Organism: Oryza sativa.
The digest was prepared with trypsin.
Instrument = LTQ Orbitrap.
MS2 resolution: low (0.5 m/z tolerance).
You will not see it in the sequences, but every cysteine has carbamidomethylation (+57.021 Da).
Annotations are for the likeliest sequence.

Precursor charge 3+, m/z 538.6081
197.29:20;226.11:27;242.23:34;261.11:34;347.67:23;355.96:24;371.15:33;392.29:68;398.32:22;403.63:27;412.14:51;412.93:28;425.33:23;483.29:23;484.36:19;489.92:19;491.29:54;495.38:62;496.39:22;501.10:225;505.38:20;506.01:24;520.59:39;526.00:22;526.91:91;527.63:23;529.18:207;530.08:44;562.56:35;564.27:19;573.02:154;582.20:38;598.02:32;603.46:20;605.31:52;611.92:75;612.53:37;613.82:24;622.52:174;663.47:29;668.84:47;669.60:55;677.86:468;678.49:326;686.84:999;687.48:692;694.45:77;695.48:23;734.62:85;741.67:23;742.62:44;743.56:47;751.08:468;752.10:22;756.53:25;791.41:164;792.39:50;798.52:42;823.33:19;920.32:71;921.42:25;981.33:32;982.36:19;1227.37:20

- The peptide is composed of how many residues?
  The peptide is 13 residues long.

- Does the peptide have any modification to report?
  No, there is none to report.

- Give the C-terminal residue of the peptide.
  Lysine (K)

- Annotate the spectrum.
  y2 = 261.11, y3 = 392.29, y4 = 491.29, y5 = 605.31, y6 = 791.41, y8^2+ = 529.18, y9^2+ = 573.02, y10^2+ = 622.52, y11^2+ = 686.84, y12^2+ = 751.08, y12^3+ = 501.10, b2 = 242.23, b6 = 694.45, b6^2+ = 347.67, b7^2+ = 412.14, b8^2+ = 505.38, b10^2+ = 611.92, b12^2+ = 734.62, b6 13C = 695.48, y6 13C = 792.39

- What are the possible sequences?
  IKEVSHEWNVMNK 0.99

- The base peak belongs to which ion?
  The signal at m/z 686.84 is annotated y11^2+: the last 11 residues (EVSHEWNVMNK), charge 2+.

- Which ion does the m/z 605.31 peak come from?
  It is y5 at m/z 605.31: the last 5 residues (NVMNK), charge 1+.

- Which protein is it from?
  Heat shock protein 81-3 (HSP81-3, Q07078), residues 253 to 265; it is shared, with other genes numbering 3.

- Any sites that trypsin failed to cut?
  missed=1; after K2.